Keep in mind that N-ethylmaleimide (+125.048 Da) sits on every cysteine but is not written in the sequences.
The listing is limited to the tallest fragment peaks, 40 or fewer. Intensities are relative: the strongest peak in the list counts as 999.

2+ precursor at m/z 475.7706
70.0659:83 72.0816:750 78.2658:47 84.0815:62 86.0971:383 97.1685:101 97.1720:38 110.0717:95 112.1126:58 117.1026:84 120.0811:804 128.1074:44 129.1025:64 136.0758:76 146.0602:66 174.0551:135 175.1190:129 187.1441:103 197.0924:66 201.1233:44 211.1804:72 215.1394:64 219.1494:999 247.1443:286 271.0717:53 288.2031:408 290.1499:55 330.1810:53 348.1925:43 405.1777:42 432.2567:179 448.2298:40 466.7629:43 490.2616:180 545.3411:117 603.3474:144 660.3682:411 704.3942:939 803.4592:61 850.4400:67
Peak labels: 72.0816 (immonium V), 86.0971 (immonium L/I), 120.0811 (immonium F), 175.1190 (y1), 187.1441 (TI-CO internal), 201.1233 (VT internal), 215.1394 (TI internal), 219.1494 (a2), 247.1443 (b2), 288.2031 (y2), 330.1810 (b3-H2O), 348.1925 (b3), 466.7629 (prec-H2O(2+)), 490.2616 (y4), 603.3474 (y5), 704.3942 (y6), 803.4592 (y7)
Putative IDs:
1. FVTISDLR - 0.99
Mods: none
Formula: C43H71N11O13
Calculated mass: 949.5233 Da
Bonds covered: 6 of 7
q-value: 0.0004
Protein: Pre-mRNA-processing-splicing factor 8 (Prp8, A1Z8U0)
Observed mass: 949.527 Da
Stretches of unproven order: S5-D6

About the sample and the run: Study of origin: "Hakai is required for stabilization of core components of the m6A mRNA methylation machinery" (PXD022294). In terms of species, the sample is from Drosophila melanogaster. Experimental condition: strain: S2R+; material: cells; genotype: control knockdown (lacZ dsRNA). The protease here was trypsin. For these measurements the instrument was Q Exactive Plus and fragmentation was done by HCD.